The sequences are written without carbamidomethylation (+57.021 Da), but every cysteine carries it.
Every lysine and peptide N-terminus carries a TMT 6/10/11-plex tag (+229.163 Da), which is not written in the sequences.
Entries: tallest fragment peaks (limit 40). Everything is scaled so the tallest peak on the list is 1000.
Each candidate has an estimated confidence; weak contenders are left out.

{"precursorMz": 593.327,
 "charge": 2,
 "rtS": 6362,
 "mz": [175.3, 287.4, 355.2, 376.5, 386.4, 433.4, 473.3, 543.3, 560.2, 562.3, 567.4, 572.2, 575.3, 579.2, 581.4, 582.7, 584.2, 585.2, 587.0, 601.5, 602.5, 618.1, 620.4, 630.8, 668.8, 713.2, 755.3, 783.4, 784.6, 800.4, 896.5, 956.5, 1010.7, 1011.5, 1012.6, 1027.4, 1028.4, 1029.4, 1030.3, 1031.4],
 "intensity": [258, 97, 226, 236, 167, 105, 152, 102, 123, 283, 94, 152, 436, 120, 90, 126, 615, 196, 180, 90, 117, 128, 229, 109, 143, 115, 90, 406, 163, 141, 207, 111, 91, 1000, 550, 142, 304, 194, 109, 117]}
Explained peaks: 713.2 is y5, 800.4 is y6 +S, 386.4 is b2 +GV, 473.3 is b3 +S, 620.4 is b4 +F, 783.4 is b5 +Y, 896.5 is b6 +L, 1011.5 is b7 +D, 584.2 is prec-H2O 2+, 784.6 is b5 isotope, 1012.6 is b7 isotope
Putative IDs: {"GVSFYLDR": "99%"}
Elemental formula: C52[13C]4H85N12[15N]O15
Calculated monoisotopic mass: 1184.6393 Da
Share of listed intensity explained: 45%
Source protein: SUN domain-containing protein 1 (Sun1, Q9D666)
Location: 222-229
Species: Mus musculus
Order not shown by the fragments: G1-V2

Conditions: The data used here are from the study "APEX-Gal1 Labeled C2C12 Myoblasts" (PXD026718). organism=Mus musculus. The sample: strain: C2C12; material: myoblast cells; treatment: APEX-galectin-1 proximity labeling; extract: streptavidin enrichment of biotinylated proteins. Cleaved with trypsin. How were the spectra acquired? On Orbitrap Fusion, using CID. Fragments were measured at unit resolution, so match them within 0.5 m/z.